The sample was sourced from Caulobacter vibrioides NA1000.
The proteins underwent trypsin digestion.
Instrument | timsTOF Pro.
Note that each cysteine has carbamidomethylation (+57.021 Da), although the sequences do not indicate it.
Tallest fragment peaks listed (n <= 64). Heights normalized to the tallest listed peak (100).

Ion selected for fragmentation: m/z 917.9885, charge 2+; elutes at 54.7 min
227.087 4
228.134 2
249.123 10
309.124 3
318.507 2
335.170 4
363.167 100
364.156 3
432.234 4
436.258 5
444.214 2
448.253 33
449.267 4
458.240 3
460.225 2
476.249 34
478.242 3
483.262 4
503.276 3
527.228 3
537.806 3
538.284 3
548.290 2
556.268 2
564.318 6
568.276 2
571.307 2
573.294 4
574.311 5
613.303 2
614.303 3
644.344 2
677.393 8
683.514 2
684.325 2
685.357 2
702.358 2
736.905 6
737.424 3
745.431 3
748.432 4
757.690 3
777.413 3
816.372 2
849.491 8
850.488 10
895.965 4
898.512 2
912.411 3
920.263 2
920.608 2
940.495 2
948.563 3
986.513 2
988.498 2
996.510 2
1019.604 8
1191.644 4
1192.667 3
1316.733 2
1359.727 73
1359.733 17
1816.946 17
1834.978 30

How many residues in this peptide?
Peptide length = 18 residues.

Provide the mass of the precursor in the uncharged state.
It comes to 1833.962 Da, via (m/z − 1.00728) × 2.

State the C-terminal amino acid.
K, that is, lysine.

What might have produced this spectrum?
TFNIPAGDAVTALQAFAK (confidence 99%)

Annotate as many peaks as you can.
m/z 436.258: y4
m/z 564.318: y5 +Q
m/z 677.393: y6 +L
m/z 748.432: y7 +A
m/z 849.491: y8 +T
m/z 948.563: y9 +V
m/z 1019.604: y10 +A
m/z 1191.644: y12 +GD
m/z 1359.727: y14 +PA
m/z 736.905: y15^2 +I
m/z 249.123: b2 +TF
m/z 363.167: b3 +N
m/z 476.249: b4 +I
m/z 573.294: b5 +P
m/z 644.344: b6 +A
m/z 986.513: b10
m/z 458.240: b4-H2O
m/z 556.268: b5-NH3
m/z 684.325: b7-NH3
m/z 335.170: a3
m/z 1834.978: prec
m/z 228.134: internal-NI